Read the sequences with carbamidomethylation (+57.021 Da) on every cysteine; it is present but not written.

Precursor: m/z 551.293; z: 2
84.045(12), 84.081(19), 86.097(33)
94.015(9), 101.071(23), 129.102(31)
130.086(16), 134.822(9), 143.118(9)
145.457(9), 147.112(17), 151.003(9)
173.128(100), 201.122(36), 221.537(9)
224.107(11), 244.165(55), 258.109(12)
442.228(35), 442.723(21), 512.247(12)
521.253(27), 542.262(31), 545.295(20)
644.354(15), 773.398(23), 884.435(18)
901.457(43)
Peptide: TVQEVTAEPK 99%
Modifications: none
Calculated monoisotopic mass: 1100.5714 Da
Matched intensity: 75%
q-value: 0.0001
Observed mass: 1100.571 Da
Peak labels: 84.045 -> immonium E-H2O | 84.081 -> immonium K-NH3 | 101.071 -> immonium Q | 129.102 -> y(1)-H2O | 130.086 -> y(1)-NH3 | 147.112 -> y(1) | 173.128 -> a(2) | 201.122 -> b(2) | 244.165 -> y(2) | 258.109 -> int. QE | 442.228 -> y(8)-H2O^2+ | 442.723 -> y(8)-NH3^2+ | 545.295 -> y(5) | 644.354 -> y(6) | 773.398 -> y(7) | 884.435 -> y(8)-NH3 | 901.457 -> y(8)

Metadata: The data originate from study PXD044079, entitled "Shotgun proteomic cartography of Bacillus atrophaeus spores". Species: Bacillus atrophaeus ATCC 9372. Recorded for this sample: strain: ATCC 9372; material: spores; extract: SDS-PAGE single band, trypsin digest. Peptides were produced with trypsin as the protease. Data acquired on Q Exactive HF.